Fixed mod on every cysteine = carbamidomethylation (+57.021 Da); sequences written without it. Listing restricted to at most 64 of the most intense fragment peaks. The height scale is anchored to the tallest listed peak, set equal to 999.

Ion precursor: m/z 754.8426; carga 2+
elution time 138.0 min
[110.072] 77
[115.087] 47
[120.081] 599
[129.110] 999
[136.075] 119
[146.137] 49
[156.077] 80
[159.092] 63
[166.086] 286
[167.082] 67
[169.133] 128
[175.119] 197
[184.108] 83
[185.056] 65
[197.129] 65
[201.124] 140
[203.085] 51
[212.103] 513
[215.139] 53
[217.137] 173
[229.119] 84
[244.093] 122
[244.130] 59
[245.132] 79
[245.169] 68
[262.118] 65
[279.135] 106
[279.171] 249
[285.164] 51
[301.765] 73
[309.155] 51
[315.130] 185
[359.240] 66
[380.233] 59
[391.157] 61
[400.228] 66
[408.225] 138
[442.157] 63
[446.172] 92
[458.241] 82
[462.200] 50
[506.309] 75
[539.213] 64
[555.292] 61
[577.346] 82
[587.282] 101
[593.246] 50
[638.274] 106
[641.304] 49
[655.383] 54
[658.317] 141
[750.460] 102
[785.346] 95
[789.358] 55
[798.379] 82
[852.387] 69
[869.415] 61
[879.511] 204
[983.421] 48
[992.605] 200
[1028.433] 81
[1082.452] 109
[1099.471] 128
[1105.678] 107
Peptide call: DDPNPVFNEAMIF 0.99
Modified residues: none
Formula: C68H97N15O22S
Matched intensity: 34%
Protein: Synaptotagmin-12 (SYT12, Q8IV01)
Position in protein: 344-356
Measured neutral mass: 1507.671 Da
Fragment matches:
imm F	120.08
y1	166.09
y2	279.17
internal NEA	315.13
internal PVFNEA	658.32
internal PNPV	408.23
b10	1099.47
b10-NH3	1082.45
b6	638.27
internal PVFNE	587.28
b7	785.35
internal NEAM	446.17
internal NPVF	458.24
b9	1028.43
b5	539.21
b4	442.16
internal PNPVF	555.29
internal PNP	309.16
internal FNEA	462.20

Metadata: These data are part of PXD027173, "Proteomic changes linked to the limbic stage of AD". Sample: Homo sapiens. The sample: material: brain tissue, entorhinal cortex; clinical group: Alzheimer's disease (Braak stage III-IV); extract: NAS-d3 chemical acetylation, unenriched peptides (global proteome and acetylome). Proteins were proteolysed with trypsin. Precursors were fragmented using HCD; instrument: Q Exactive HF.